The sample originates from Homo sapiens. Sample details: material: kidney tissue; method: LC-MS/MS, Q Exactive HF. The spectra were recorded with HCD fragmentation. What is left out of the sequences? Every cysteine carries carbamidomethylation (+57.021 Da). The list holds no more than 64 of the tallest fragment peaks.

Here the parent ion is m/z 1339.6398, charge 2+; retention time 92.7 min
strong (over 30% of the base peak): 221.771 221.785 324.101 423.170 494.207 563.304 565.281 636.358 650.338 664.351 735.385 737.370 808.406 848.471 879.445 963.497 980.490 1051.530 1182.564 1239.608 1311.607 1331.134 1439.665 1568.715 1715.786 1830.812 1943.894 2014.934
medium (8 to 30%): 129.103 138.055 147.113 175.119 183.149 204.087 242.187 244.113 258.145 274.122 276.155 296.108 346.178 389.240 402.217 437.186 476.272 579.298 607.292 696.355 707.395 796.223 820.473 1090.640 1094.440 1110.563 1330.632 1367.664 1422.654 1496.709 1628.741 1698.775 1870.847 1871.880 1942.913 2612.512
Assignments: 129.103 [y1-H2O], 147.113 [y1], 242.187 [b2], 258.145 [y2-H2O], 274.122 [int. LC], 276.155 [y2], 296.108 [int. CY-CO], 324.101 [int. CY], 389.240 [y3], 402.217 [b3], 423.170 [int. CYV], 437.186 [int. LCY], 476.272 [y4], 494.207 [int. CYVA], 563.304 [y5], 565.281 [b4], 636.358 [a5], 650.338 [y6], 664.351 [b5], 707.395 [a6], 735.385 [b6], 737.370 [y7], 808.406 [y8], 820.473 [a7], 848.471 [b7], 879.445 [y9], 963.497 [b8], 980.490 [y10], 1051.530 [y11], 1110.563 [b9], 1182.564 [y12], 1239.608 [b10], 1311.607 [y13], 1330.632 [p-H2O++], 1331.134 [p-NH3++], 1367.664 [b11], 1422.654 [y14-NH3], 1439.665 [y14], 1496.709 [b12], 1568.715 [y15], 1698.775 [b14], 1715.786 [y16], 1830.812 [y17], 1943.894 [y18], 2014.934 [y19]
Candidate peptides:
1. KLCYVALDFEQEMATAASSSSLEK: 99%
Calculated monoisotopic mass: 2677.2615 Da
Explained intensity: 87%
Cleavages seen: 22 of 23
Neutral mass: 2677.265 Da